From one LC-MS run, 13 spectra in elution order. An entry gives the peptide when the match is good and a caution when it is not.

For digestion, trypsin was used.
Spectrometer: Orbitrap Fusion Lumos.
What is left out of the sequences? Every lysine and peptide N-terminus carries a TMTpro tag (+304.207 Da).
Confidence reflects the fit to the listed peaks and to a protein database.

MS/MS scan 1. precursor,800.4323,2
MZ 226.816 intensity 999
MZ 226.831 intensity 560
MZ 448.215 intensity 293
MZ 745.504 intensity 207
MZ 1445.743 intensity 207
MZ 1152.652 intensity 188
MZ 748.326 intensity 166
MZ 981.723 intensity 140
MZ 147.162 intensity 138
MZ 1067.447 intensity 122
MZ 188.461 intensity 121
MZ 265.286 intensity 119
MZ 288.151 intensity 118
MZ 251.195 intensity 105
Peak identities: 448.215 y4+ | 748.326 y7+ | 1152.652 b5+
Likeliest peptide: KDNADSRGE
Estimated confidence: 75%

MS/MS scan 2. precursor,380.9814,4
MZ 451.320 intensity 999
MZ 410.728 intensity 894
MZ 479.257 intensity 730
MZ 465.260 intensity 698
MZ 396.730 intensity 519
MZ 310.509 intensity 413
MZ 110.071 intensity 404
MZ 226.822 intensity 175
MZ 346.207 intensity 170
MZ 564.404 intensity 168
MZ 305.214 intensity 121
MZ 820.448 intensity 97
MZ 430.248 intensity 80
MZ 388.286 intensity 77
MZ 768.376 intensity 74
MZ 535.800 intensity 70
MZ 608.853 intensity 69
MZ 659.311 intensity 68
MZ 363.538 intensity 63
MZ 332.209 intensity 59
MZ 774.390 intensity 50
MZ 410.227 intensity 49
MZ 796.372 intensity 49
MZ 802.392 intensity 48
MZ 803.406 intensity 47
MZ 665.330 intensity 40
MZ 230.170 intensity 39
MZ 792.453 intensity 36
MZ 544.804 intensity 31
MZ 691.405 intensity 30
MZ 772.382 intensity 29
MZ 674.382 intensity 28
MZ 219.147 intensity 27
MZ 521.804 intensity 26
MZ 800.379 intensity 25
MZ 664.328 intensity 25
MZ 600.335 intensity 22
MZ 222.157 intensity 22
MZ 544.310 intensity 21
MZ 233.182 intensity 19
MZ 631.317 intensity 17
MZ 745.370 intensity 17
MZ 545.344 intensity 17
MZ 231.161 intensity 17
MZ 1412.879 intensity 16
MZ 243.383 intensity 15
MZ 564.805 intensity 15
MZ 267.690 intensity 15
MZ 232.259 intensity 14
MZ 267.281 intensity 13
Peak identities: 451.320 y1+ | 564.404 y2+ | 231.161 b1++ | 691.405 b3+ | 346.207 b3++ | 820.448 b4+ | 410.728 b4++ | 479.257 b5++ | 535.800 b6++ | 674.382 b3-NH3+ | 792.453 a4+ | 110.071 imm. H | 305.214 intact tag
Likeliest peptide: RTEEHIK
Estimated confidence: 90%

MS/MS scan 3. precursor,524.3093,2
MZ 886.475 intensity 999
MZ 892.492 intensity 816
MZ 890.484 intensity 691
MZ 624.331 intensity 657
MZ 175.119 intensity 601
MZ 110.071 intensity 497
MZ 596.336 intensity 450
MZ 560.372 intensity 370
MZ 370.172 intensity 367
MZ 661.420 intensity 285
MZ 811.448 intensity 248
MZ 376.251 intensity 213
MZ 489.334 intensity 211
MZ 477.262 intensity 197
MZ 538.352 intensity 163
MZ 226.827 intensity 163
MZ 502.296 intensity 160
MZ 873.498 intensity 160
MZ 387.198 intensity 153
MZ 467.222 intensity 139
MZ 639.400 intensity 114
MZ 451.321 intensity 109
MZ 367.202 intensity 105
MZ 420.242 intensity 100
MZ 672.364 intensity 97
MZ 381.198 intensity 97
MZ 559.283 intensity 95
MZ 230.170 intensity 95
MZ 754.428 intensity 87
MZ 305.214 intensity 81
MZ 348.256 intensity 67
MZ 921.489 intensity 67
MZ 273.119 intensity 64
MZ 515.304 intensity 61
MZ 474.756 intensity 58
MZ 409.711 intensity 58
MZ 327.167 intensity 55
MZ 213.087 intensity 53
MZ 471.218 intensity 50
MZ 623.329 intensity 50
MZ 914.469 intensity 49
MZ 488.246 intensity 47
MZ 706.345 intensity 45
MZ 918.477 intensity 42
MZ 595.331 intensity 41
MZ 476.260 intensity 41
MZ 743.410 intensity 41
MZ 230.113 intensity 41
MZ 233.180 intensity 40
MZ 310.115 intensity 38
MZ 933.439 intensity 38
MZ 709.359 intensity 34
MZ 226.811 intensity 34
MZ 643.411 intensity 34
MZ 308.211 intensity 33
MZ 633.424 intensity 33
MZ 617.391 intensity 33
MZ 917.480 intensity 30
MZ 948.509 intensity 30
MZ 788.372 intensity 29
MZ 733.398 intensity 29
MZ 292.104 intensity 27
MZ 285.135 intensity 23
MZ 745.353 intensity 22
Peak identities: 175.119 y1+ | 387.198 y3+ | 488.246 y4+ | 559.283 y5+ | 672.364 y6+ | 376.251 b1+ | 489.334 b2+ | 560.372 b3+ | 661.420 b4+ | 873.498 b6+ | 273.119 y2-NH3+ | 370.172 y3-NH3+ | 471.218 y4-NH3+ | 643.411 b4-H2O+ | 348.256 a1+ | 633.424 a4+ | 515.304 p-H2O++ | 305.214 intact tag
Likeliest peptide: AIATPDR
Estimated confidence: 70%

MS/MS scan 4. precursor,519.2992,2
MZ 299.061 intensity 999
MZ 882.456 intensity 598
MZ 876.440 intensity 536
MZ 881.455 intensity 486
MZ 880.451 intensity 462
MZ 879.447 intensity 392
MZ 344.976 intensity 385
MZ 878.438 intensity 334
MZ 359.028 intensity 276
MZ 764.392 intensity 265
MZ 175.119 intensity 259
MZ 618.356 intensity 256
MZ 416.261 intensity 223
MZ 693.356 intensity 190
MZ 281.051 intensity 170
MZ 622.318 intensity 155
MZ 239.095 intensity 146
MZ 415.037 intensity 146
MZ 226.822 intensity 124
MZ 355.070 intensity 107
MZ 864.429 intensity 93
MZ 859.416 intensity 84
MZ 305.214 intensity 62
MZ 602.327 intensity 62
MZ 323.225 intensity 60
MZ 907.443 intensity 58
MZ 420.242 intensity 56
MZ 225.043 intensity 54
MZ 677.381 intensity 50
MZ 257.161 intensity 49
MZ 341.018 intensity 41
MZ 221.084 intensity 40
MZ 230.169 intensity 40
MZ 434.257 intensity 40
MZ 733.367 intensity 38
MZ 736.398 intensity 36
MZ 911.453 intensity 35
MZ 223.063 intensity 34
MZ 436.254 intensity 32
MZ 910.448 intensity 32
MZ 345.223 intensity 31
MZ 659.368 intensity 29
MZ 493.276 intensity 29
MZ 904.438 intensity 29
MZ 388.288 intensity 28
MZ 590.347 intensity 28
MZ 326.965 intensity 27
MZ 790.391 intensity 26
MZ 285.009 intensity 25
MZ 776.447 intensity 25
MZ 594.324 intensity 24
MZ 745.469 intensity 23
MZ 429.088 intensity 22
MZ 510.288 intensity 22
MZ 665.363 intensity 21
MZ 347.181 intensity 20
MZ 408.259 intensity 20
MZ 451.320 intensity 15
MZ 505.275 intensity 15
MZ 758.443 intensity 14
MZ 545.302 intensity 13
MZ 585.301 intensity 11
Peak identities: 175.119 y1+ | 505.275 y5+ | 618.356 y6+ | 420.242 b1+ | 590.347 b3+ | 677.381 b4+ | 776.447 b5+ | 659.368 b4-H2O+ | 758.443 b5-H2O+ | 305.214 intact tag
Likeliest peptide: DIGSVSR
Estimated confidence: 80%
Another precursor seems to contribute: MGEAAVR/2 at m/z 519.29, with 345.223 y3+ | 416.261 y4+ | 493.276 b2+ | 545.302 y5+ | 602.327 y6+ | 622.318 b3+ | 693.356 b4+ | 764.392 b5+

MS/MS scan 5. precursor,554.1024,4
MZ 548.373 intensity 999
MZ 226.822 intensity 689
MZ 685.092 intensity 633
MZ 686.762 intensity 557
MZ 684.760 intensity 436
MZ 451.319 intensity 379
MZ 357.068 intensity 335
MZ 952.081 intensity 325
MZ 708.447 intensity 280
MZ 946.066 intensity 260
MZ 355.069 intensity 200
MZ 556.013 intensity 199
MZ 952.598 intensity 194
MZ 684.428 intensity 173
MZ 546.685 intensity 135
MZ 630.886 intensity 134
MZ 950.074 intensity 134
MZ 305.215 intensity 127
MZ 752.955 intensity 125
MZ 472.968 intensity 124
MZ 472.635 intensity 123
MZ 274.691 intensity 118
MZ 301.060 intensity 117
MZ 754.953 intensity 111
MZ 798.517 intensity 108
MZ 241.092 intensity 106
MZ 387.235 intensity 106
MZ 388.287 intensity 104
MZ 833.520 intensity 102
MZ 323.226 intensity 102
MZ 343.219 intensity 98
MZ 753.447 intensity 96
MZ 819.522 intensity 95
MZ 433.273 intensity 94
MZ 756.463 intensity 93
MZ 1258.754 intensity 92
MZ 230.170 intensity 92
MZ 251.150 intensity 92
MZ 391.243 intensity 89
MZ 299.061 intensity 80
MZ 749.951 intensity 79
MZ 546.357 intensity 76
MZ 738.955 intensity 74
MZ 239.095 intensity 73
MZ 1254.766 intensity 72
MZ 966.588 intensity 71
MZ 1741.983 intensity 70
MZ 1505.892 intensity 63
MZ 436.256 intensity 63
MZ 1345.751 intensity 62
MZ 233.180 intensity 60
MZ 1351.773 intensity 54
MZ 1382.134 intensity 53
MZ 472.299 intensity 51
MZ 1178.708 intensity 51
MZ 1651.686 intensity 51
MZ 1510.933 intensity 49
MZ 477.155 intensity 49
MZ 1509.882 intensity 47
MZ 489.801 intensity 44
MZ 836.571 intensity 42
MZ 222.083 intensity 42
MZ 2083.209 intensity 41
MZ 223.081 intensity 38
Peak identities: 451.319 y1+ | 548.373 y2+ | 274.691 y2++ | 343.219 y3++ | 798.517 y4+ | 436.256 b1+ | 708.447 b4++ | 472.635 b4+++ | 833.520 b6++ | 556.013 b6+++ | 305.215 intact tag | 472.968 b4+++ 13C
Likeliest peptide: MKKDIHPK
Estimated confidence: 65%

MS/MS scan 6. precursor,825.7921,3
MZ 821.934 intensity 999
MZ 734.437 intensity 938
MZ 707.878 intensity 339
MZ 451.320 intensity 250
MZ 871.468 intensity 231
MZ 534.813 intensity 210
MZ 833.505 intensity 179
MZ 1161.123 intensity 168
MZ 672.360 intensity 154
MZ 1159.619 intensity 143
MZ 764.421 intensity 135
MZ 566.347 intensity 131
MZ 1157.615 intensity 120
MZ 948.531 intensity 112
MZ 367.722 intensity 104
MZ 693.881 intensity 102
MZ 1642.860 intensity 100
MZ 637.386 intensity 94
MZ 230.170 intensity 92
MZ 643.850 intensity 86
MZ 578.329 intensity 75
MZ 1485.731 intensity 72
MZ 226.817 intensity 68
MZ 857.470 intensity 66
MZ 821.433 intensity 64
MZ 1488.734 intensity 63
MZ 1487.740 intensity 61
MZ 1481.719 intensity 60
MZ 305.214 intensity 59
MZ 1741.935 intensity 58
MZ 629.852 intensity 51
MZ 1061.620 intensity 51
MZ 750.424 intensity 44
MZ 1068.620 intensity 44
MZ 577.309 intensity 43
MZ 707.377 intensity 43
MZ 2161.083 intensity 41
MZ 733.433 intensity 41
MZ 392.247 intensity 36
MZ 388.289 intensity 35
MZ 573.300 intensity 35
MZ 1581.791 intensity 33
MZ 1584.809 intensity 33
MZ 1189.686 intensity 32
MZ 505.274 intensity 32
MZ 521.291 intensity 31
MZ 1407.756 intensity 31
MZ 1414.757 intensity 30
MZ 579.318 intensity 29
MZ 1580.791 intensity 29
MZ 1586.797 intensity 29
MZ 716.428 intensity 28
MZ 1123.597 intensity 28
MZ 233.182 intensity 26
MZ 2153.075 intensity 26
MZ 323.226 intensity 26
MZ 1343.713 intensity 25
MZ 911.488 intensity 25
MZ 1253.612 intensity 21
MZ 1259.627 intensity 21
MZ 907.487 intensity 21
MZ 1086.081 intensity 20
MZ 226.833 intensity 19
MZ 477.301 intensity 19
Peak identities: 451.320 y1+ | 566.347 y2+ | 637.386 y3+ | 734.437 y4+ | 367.722 y4++ | 833.505 y5+ | 948.531 y6+ | 1061.620 y7+ | 1189.686 y9+ | 1407.756 y11+ | 392.247 b1+ | 521.291 b2+ | 477.301 b3++ | 1068.620 b4+ | 534.813 b4++ | 578.329 b5++ | 643.850 b6++ | 1343.713 b7+ | 672.360 b7++ | 1414.757 b8+ | 707.878 b8++ | 764.421 b9++ | 1642.860 b10+ | 821.934 b10++ | 1741.935 b11+ | 871.468 b11++ | 716.428 y4-H2O+ | 911.488 b12-NH3++ | 305.214 intact tag
Likeliest peptide: SEKDSMGAIDVPADK
Estimated confidence: 99%

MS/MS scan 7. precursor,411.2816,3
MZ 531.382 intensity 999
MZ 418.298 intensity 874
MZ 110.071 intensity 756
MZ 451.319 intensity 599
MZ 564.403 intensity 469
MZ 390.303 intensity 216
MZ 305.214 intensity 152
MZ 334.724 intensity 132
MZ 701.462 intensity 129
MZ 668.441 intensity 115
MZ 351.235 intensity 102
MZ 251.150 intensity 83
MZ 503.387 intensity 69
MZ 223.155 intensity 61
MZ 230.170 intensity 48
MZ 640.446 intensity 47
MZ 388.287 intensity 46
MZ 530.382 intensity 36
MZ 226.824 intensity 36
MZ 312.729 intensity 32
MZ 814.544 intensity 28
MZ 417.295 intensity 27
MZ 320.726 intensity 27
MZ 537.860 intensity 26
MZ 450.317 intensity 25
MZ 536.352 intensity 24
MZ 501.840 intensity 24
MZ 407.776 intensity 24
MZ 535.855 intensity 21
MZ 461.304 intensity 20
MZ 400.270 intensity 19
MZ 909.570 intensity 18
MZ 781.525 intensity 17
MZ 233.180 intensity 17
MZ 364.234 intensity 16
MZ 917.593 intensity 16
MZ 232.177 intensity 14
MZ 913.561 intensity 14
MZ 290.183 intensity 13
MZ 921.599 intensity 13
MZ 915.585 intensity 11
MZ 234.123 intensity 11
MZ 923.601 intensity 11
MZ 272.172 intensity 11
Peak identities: no assignments
Likeliest peptide: unassigned

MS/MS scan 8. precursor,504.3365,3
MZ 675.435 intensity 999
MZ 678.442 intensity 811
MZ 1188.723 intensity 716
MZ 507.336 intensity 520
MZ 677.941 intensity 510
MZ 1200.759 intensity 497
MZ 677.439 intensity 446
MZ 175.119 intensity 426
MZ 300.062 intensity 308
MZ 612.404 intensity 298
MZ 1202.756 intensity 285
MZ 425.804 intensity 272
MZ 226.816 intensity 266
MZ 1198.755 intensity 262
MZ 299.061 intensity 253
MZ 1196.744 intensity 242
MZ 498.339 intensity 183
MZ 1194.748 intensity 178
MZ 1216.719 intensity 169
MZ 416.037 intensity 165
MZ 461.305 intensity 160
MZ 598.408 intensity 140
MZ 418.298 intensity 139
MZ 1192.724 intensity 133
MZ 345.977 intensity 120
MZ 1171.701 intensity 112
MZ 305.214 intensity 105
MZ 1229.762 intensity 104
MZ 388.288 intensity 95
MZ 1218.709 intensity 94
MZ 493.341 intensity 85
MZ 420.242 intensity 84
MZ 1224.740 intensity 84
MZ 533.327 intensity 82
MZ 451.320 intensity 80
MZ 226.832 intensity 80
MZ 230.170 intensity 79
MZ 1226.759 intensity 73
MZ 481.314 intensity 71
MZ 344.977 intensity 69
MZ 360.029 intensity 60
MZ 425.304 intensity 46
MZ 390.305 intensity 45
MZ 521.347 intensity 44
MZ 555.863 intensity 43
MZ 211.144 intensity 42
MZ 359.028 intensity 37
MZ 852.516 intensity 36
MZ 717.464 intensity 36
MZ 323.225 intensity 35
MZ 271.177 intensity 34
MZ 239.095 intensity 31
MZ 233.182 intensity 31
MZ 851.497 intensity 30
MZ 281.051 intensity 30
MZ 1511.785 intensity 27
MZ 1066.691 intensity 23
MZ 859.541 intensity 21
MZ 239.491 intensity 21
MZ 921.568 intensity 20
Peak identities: 175.119 y1+ | 498.339 y4+ | 418.298 b1+ | 425.804 b2++ | 507.336 b3++ | 555.863 b4++ | 612.404 b5++ | 271.177 y2-NH3+ | 481.314 y4-NH3+ | 390.305 a1+ | 305.214 intact tag
Likeliest peptide: LKYPLIR
Estimated confidence: 85%

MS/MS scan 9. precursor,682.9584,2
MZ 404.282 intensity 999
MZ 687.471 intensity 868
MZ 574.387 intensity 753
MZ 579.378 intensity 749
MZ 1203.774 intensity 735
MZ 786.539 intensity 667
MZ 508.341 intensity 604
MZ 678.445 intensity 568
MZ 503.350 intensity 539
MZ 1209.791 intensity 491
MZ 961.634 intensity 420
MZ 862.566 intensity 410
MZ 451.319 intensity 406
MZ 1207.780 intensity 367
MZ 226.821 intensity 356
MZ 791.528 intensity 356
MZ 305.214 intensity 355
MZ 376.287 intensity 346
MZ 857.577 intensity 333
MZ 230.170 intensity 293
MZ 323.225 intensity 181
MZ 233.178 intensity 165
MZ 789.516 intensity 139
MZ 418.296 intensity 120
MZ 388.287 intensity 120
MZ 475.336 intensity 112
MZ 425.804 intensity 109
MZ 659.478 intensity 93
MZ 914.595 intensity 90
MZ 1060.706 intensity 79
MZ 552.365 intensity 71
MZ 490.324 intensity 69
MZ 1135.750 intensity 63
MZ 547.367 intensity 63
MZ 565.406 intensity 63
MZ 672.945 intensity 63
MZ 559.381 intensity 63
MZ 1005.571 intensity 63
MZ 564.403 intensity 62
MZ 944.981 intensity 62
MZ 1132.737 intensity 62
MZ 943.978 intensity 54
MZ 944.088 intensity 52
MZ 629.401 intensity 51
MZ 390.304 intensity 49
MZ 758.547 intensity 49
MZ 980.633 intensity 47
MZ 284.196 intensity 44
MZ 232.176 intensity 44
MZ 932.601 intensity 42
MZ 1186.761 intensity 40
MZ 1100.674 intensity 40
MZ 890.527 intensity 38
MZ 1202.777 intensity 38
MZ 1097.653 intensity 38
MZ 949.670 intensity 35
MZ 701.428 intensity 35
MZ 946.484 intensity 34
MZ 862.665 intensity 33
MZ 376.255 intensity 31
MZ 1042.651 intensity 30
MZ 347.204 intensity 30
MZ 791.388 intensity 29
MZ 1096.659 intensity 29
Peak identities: 451.319 y1+ | 508.341 y2+ | 579.378 y3+ | 678.445 y4+ | 791.528 y5+ | 862.566 y6+ | 961.634 y7+ | 404.282 b1+ | 503.350 b2+ | 574.387 b3+ | 687.471 b4+ | 786.539 b5+ | 857.577 b6+ | 914.595 b7+ | 376.287 a1+ | 659.478 a4+ | 758.547 a5+ | 284.196 internal-VAL | 305.214 intact tag
Likeliest peptide: VVALVAGK
Estimated confidence: 98%

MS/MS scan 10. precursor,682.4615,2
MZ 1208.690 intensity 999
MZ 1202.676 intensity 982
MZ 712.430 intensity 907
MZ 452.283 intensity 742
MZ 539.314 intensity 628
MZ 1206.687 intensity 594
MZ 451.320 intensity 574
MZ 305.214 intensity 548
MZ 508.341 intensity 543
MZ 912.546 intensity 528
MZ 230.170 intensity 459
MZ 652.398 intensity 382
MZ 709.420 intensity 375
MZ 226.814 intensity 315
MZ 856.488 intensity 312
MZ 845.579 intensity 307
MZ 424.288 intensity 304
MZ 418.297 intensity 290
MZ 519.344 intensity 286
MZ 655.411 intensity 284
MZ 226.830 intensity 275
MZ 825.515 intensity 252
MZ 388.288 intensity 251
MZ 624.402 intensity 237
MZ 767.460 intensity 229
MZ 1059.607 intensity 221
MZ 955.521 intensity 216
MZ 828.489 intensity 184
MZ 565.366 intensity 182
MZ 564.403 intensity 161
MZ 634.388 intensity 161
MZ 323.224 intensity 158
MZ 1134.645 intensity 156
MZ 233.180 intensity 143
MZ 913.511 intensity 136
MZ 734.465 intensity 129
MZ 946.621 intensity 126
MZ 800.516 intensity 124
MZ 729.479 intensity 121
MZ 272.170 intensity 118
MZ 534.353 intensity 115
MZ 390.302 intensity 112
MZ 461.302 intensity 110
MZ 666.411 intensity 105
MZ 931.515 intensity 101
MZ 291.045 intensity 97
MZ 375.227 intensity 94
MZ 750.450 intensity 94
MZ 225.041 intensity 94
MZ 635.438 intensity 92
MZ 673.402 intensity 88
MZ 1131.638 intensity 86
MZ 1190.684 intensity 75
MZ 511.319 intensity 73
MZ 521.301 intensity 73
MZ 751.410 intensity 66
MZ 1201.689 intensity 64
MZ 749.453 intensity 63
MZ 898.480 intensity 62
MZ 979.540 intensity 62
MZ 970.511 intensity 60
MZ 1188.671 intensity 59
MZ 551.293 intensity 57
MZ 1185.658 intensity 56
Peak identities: 451.320 y1+ | 564.403 y2+ | 635.438 y3+ | 845.579 y5+ | 946.621 y6+ | 418.297 b1+ | 519.344 b2+ | 729.479 b4+ | 800.516 b5+ | 390.302 a1+ | 305.214 intact tag
Likeliest peptide: LTPLALK
Estimated confidence: 45%
Another precursor seems to contribute: FSIGFGK/2 at m/z 682.41, with 508.341 y2+ | 539.314 b2+ | 652.398 b3+ | 655.411 y3+ | 709.420 b4+ | 712.430 y4+ | 825.515 y5+ | 856.488 b5+ | 912.546 y6+ | 913.511 b6+

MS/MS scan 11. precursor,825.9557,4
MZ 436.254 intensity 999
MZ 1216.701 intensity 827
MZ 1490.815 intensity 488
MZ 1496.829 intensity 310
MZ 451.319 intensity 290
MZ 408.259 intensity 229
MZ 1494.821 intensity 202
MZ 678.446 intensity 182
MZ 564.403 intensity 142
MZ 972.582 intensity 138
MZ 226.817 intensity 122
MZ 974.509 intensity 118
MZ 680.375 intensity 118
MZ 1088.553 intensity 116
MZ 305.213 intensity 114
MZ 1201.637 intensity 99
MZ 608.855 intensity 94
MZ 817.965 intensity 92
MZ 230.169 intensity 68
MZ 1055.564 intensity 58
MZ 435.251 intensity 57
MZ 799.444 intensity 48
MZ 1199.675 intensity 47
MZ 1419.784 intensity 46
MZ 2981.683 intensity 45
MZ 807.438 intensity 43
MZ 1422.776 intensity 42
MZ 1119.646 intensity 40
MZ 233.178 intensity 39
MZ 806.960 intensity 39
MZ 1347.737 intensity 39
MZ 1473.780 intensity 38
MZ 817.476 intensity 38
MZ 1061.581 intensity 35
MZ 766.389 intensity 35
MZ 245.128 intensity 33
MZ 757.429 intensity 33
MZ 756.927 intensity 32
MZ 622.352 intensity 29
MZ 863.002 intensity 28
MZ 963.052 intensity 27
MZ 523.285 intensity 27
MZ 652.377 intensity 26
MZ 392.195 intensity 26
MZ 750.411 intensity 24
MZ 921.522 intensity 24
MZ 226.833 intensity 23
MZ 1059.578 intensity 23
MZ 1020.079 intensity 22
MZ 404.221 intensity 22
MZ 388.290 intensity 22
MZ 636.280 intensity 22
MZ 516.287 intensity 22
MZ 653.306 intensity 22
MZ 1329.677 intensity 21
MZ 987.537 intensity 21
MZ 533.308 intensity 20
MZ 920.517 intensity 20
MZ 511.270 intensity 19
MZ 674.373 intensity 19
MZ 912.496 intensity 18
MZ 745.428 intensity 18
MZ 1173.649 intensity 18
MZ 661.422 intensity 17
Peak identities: 451.319 y1+ | 756.927 y10++ | 863.002 y12++ | 523.285 b2+ | 622.352 b3+ | 750.411 b4+ | 807.438 b5+ | 920.517 b6+ | 305.213 intact tag | 757.429 y10++ 13C
Likeliest peptide: AM(+15.99)VQGITQNNAQIVFEALMSNLRK
Estimated confidence: 90%
Another precursor seems to contribute: MPFFFNLK/2 at m/z 826.48, with 533.308 b2+ | 564.403 y2+ | 678.446 y3+ | 680.375 b3+ | 972.582 y5+ | 974.509 b5+ | 1088.553 b6+ | 1119.646 y6+ | 1201.637 b7+ | 1216.701 y7+

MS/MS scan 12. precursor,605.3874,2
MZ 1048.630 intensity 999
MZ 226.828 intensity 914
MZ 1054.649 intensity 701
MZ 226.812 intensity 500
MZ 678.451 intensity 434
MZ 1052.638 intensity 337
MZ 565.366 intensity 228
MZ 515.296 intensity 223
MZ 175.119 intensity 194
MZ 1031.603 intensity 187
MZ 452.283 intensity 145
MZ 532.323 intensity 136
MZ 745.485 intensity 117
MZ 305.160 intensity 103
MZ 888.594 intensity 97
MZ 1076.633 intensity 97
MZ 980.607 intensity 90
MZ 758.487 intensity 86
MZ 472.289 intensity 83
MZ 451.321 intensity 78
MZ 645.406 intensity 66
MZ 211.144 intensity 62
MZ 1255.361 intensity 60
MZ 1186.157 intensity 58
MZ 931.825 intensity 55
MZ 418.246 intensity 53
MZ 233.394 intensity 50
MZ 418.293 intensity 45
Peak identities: 175.119 y1+ | 532.323 y4+ | 645.406 y5+ | 758.487 y6+ | 452.283 b1+ | 565.366 b2+ | 678.451 b3+ | 888.594 b5+ | 305.160 y2-NH3+ | 418.246 y3-NH3+ | 515.296 y4-NH3+
Likeliest peptide: FLLPLFR
Estimated confidence: 85%

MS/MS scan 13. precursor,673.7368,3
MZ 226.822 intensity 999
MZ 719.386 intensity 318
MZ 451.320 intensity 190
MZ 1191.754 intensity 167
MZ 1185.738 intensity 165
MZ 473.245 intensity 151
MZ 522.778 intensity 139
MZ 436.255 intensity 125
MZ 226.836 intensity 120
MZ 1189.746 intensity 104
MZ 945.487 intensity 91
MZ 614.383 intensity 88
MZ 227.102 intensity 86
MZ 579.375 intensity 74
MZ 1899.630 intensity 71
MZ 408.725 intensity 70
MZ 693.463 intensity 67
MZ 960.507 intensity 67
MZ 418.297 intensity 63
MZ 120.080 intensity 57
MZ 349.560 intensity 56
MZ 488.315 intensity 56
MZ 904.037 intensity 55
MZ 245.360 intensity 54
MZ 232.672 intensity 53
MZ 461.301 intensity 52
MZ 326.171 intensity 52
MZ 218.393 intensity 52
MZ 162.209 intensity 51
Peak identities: 451.320 y1+ | 579.375 y2+ | 436.255 b1+ | 719.386 b3+ | 945.487 b5+ | 326.171 internal-PEV
Likeliest peptide: MPWPEVVALLQK
Estimated confidence: 90%